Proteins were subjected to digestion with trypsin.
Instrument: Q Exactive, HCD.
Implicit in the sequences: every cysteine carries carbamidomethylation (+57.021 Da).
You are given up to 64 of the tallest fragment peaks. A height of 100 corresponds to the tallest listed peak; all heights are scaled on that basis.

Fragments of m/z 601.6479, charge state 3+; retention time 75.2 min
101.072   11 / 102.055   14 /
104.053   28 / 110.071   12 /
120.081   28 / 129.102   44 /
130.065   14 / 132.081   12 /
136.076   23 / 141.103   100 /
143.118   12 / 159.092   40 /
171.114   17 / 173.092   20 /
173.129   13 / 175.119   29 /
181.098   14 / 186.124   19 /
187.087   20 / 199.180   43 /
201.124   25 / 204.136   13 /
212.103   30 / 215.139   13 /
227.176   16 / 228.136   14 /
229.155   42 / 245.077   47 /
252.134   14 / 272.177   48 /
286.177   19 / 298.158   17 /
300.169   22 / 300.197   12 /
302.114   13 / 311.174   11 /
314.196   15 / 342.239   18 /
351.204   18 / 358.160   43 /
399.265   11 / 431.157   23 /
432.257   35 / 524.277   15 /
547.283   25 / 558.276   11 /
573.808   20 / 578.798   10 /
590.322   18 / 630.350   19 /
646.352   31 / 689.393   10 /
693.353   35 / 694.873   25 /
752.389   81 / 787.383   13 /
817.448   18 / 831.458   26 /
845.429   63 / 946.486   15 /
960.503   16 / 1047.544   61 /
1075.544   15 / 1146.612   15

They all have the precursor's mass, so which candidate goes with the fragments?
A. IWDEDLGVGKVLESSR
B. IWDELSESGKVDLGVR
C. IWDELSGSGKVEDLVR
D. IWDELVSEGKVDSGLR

Option D.

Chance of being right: 0.99
Explained peaks:
| m/z | ion |
|---|---|
| 102.055 | immonium E |
| 159.092 | immonium W |
| 175.119 | y1 |
| 272.177 | a2 |
| 300.169 | b2 |
| 358.160 | internal DEL |
| 431.157 | internal WDE |
| 432.257 | y4 |
| 524.277 | y10(2+) |
| 547.283 | y5 |
| 573.808 | y11(2+) |
| 630.350 | y12(2+) |
| 646.352 | y6 |
| 694.873 | y13(2+) |
| 752.389 | y14(2+) |
| 831.458 | y8 |
| 845.429 | y15(2+) |
| 960.503 | y9 |
| 1047.544 | y10 |
| 1146.612 | y11 |